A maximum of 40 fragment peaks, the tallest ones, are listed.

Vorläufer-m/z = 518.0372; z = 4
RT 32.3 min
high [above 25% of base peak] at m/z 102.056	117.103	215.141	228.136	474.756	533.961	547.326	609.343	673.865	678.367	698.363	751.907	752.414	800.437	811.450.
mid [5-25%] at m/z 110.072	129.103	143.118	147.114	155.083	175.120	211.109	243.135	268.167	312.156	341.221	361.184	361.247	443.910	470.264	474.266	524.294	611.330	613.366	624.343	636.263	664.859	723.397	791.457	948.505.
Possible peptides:
1. VQLEPGVEGLVHISHLADR, 0.99
Mass error: +6.3 ppm; Intensity explained: 73%; Cleavage: one end was not made by the enzyme
Identified fragments: 102.06 is imm(E) | 110.07 is imm(H) | 155.08 is internal PG | 175.12 is y1 | 211.11 is b2-NH3 | 215.14 is internal LE-CO | 228.14 is b2 | 243.14 is internal LE | 341.22 is b3 | 361.18 is y3 | 470.26 is b4 | 474.27 is y4 | 474.76 is y8++ | 524.29 is y9++ | 533.96 is y15+++ | 609.34 is y11++ | 611.33 is y5 | 624.34 is b6 | 664.86 is y12-H2O++ | 673.87 is y12++ | 698.36 is y6 | 751.91 is y14++ | 752.41 is y14++ 13C | 800.44 is y15++ | 811.45 is y7 | 948.51 is y8

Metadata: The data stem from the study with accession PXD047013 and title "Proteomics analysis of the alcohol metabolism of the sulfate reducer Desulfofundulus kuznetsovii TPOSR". Species of origin: Desulfofundulus sp. TPOSR. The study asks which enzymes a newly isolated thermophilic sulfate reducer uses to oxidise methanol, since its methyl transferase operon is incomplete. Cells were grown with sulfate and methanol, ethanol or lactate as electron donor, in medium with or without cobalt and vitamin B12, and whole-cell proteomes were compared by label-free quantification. Sample conditions: strain: TPOSR (DSM 110707); genome: GCF_011393055.1; material: cells; treatment: lactate (20 mM) as electron donor; time: mid-exponential phase. Digestion enzyme: trypsin. Precursors were fragmented using HCD; instrument: Orbitrap Exploris 480.